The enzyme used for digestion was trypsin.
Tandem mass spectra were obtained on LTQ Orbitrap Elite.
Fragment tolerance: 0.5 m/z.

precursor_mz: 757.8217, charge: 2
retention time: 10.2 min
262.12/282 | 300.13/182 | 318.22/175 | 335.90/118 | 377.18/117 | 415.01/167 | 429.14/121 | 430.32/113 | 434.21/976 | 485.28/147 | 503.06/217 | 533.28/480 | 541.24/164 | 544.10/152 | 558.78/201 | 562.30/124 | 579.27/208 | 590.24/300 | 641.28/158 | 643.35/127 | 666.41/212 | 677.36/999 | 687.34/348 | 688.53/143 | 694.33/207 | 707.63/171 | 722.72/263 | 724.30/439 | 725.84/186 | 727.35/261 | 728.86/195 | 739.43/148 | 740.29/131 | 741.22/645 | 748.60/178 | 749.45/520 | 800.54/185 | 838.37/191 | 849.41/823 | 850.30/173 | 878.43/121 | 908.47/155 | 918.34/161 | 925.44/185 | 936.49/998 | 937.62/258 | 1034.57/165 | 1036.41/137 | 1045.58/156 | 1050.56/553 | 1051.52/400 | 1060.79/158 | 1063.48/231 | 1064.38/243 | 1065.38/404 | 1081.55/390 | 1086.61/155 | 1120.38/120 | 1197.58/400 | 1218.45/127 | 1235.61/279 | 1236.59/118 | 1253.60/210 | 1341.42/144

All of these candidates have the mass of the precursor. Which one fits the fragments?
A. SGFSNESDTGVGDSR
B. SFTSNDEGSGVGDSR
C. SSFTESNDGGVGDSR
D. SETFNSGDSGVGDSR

D, sequence SETFNSGDSGVGDSR. The b and y ion matches total 8 for A, 11 for B, 8 for C and 17 for D.

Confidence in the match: 99%
Fragment assignments: y7 677.36, y10 936.49, y4 434.21, y9 849.41, y11 1050.56, y5 533.28, y11 M+1 1051.52, y12 1197.58, b11 1081.55, y6 590.24, y2 262.12, b13-H2O 1235.61, y10 M+1 937.62, b11-NH3 1064.38, b11-H2O 1063.48, b6 666.41, b13 1253.60, b5 579.27, b8 838.37, b9 925.44, b3-H2O 300.13, b3 318.22, y9 M+1 850.30, y10-H2O 918.34, b9-NH3 908.47, b5-NH3 562.30, b12-H2O 1120.38, b13-H2O M+1 1236.59, y3 377.18